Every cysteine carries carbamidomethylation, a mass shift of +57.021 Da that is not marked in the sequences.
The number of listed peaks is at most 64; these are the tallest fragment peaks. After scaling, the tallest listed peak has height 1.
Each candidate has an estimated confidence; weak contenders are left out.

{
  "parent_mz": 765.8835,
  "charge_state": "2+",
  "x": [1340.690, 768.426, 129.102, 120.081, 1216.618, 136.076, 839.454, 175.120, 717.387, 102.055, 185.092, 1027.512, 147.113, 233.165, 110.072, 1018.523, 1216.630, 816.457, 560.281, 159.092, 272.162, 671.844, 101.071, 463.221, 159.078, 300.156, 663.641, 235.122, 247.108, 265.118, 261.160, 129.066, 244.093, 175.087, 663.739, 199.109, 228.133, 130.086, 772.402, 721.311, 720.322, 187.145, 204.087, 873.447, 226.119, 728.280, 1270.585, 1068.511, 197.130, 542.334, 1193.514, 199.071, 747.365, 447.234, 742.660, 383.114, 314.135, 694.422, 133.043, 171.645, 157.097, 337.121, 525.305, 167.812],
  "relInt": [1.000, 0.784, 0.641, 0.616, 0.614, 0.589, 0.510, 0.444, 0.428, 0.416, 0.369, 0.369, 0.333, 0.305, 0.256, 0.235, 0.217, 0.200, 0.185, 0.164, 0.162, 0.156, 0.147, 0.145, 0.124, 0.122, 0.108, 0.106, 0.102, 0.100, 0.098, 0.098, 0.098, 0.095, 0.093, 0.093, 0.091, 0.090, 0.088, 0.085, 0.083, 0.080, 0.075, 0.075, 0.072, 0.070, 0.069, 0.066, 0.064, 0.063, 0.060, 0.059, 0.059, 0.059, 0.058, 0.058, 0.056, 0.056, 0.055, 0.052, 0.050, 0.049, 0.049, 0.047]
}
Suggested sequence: IFNEGMAPEQGPLK [strong]
Modified residues: none; Elemental formula: C68H107N17O21S; Error: -1.5 ppm; Share of listed intensity explained: 36%; Cleavages seen: 6 of 13; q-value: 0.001; Species: Trypanosoma brucei
Peak assignments:
m/z 147.113: y_1
m/z 542.334: y_5
m/z 768.426: y_7
m/z 839.454: y_8
m/z 1027.512: y_10
m/z 1270.585: y_12
m/z 261.160: b_2
m/z 129.102: y_1-H2O
m/z 130.086: y_1-NH3
m/z 525.305: y_5-NH3
m/z 233.165: a_2
m/z 101.071: immonium Q
m/z 102.055: immonium E
m/z 120.081: immonium F

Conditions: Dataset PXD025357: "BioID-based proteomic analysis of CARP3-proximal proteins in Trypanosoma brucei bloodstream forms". The sample under study is from Trypanosoma brucei. Conditions of this sample: material: cells; time: bloodstream form. Digestion was done with trypsin. Instrument for these spectra: Q Exactive. The peak lists were processed by MaxQuant, which moves fragments of known charge to their 1+ m/z.